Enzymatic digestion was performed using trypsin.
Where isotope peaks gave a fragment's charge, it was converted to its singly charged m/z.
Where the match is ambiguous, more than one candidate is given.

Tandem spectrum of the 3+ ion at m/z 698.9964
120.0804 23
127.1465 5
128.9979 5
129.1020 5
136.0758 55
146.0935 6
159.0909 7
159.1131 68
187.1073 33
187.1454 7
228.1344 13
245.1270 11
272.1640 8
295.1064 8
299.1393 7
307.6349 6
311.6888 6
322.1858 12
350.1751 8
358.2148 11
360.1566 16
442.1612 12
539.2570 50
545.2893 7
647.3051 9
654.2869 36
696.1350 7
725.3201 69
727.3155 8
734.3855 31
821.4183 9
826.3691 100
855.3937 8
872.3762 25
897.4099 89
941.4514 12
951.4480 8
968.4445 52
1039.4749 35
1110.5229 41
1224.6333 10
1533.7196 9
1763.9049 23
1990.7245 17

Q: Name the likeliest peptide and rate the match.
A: SVYYDPFLAAAATADSNYR, probability 99%

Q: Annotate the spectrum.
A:
immonium F	120.0804
immonium Y	136.0758
a2	159.1131
b2	187.1073
int PF	245.1270
b3	350.1751
int PFL	358.2148
int DPF	360.1566
int YYD	442.1612
y4	539.2570
y5	654.2869
b6	725.3201
y7	826.3691
b7	872.3762
y8	897.4099
y9	968.4445
y10	1039.4749
y11	1110.5229

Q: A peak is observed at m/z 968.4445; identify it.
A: The annotation at m/z 968.4445 is y9, which stands for the last 9 residues (AATADSNYR), charge 1+.